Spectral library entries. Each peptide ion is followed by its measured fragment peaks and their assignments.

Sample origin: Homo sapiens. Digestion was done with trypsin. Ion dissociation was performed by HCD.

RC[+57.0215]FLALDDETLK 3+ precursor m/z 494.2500
110.072	27
120.081	67 = imm. F
129.103	27 = y1-H2O
130.087	12 = y1-NH3
133.061	4
136.076	22
146.060	16
147.113	23 = y1
157.134	12 = int LA-CO
171.149	8
173.129	6
175.120	26
183.150	4
185.129	3 = int LA
185.165	3
186.124	7
201.124	7 = int LD-CO
203.067	4 = int DD-CO
213.087	4
215.139	7 = int TL
217.064	10
224.103	7
229.119	9 = int LD
231.062	9 = int DD
233.165	6
235.108	6
235.144	8
244.092	10
252.135	4
260.197	17 = y2
262.086	6
317.139	27 = b2
328.114	7
330.181	10
360.100	5
361.244	15 = y3
388.274	3
436.214	33 = a3
443.144	14
461.153	11 = int DDET
464.208	72 = b3
479.983	11
490.286	15 = y4
516.309	12
517.317	12
549.299	23 = a4
556.229	7
577.294	64 = b4
594.267	8
605.320	21 = y5
606.315	7
620.336	37 = a5
648.329	100 = b5
653.375	10
654.382	14
702.325	4 = y6-H2O
720.342	76 = y6
789.440	6
801.447	11
802.449	11
833.425	27 = y7
872.483	6
873.484	9
904.466	17 = y8
Reliability: good

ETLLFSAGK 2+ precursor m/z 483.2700
110.072	11
120.081	100 = imm. F
129.055	4
129.103	23 = y1-H2O
130.066	11
130.087	9 = y1-NH3
136.076	10
140.071	12
147.113	14 = y1
158.081	5
159.092	11
166.062	7
175.119	20
183.150	7
185.092	15
186.124	6 = y2-H2O
187.109	5 = y2-NH3
187.144	8 = int TL-CO
195.076	8
197.129	4 = int TL-H2O
199.181	11 = int LL-CO
201.123	4
203.102	9 = a2
204.135	20 = y2
213.087	19 = b2-H2O
215.139	8 = int TL
227.176	5 = int LL
228.134	4
231.097	7 = b2
233.164	2 = int LF-CO
235.108	2 = int FS
237.135	23
246.127	11
261.160	2 = int LF
272.124	7
275.172	16 = y3
276.168	6
280.167	6
298.176	2
308.161	9
326.171	12 = b3-H2O
336.203	13
356.193	5
357.251	2
362.204	37 = y4
373.220	19
393.188	2
411.262	3
439.256	6 = b4-H2O
453.976	4
460.253	21
464.262	15
509.273	57 = y5
512.264	4
563.330	7
575.280	12
583.332	5
611.331	11
622.357	33 = y6
660.382	4
672.297	6
690.307	17
694.425	6
735.439	15 = y7
Reliability: firm

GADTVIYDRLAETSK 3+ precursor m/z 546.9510
101.072	67 = a2
120.081	6
129.066	60 = b2
129.103	24 = y1-H2O
130.087	14 = y1-NH3
136.076	7 = imm. Y
144.066	3
147.113	27 = y1
155.118	5
171.077	5 = int TS-H2O
173.129	15 = int TV-CO
183.114	7 = int TV-H2O
185.129	5 = int LA
185.165	9 = int VI-CO
187.072	6 = int AD
189.088	12 = int TS
197.129	4
199.072	10 = int DT-H2O
201.124	12 = int TV
213.160	4 = int VI
216.135	7 = y2-H2O
217.083	18 = int DT
234.145	21 = y2
244.094	19 = b3
249.161	4
270.146	7
290.081	5
298.141	23 = int DTV-H2O
316.150	8 = int DTV
327.131	14 = b4-H2O
335.194	17 = y3
345.141	12 = b4
381.178	4
398.205	5
402.733	8 = y7²⁺
426.200	8 = b5-H2O
444.209	4 = b5
460.243	4 = y8²⁺
464.235	5 = y4
483.261	4
498.262	7
535.276	5 = y5
540.948	5 = precursor-H2O³⁺
541.779	38 = y9²⁺
564.920	5
565.913	18
589.317	6 = y10-H2O²⁺
598.321	100 = y10²⁺
638.849	4 = y11-H2O²⁺
647.855	45 = y11²⁺
689.373	4 = y12-H2O²⁺
698.380	30 = y12²⁺
746.888	22 = y13-H2O²⁺
755.893	45 = y13²⁺
804.461	6 = y7
861.450	7
919.485	6 = y8
962.497	4
1049.526	3
1061.573	4
1082.550	14 = y9
1176.592	4
1177.602	4
1195.636	8 = y10
Reliability: firm

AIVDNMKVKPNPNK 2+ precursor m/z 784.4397
129.104	16 = y1-H2O
152.761	9
157.136	98 = a2
169.711	11
185.131	100 = b2
212.106	19 = int PN
230.078	13 = int DN
284.198	14 = b3
329.151	15 = int VDN
336.790	13
340.201	15 = y3-H2O
358.213	77 = y3
376.203	11
484.899	13
569.312	98 = y5
630.351	15
697.413	61 = y6
724.564	18
745.128	15
772.429	15
779.452	23 = y7-NH3
796.479	65 = y7
871.481	61 = b8
924.575	58 = y8
1073.787	15
1284.677	22
Reliability: firm